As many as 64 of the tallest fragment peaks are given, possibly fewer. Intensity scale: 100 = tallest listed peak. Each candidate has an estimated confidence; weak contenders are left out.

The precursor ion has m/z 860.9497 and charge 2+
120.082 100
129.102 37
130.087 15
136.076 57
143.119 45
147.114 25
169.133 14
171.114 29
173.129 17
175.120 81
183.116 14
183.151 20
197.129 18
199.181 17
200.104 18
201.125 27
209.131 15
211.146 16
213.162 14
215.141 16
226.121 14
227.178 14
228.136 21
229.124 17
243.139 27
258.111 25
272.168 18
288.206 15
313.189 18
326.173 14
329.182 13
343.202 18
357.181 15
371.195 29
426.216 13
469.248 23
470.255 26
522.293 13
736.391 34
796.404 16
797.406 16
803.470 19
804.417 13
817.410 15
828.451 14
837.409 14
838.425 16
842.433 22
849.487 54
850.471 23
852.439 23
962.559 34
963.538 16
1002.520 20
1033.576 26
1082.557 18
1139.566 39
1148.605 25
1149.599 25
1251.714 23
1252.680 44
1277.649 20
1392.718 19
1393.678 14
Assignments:
175.120	y1
736.391	y6
849.487	y7
962.559	y8
1277.649	y11
1392.718	y12
171.114	b2
228.136	b3
329.182	b4
143.119	a2
852.439	parent-NH3++
136.076	Imm-Y
Assignment: GLGTDEDAIIS[+27.9949]VLAYR, probable, 85%; alternatively none of these, outside chance, 15%
Mods: formylation on S11
Calculated monoisotopic mass: 1719.8679 Da
Precursor error: +9.8 ppm
Intensity explained: 28%
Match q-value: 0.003
Organism: Homo sapiens
Order taken from the database: G1-L2, E6-A8, S11-Y15

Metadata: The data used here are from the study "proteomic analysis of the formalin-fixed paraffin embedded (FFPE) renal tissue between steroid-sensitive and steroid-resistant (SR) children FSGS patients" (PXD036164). The sample derives from Homo sapiens. Enzymatic digestion was performed using trypsin. Instrument: Q Exactive HF, HCD.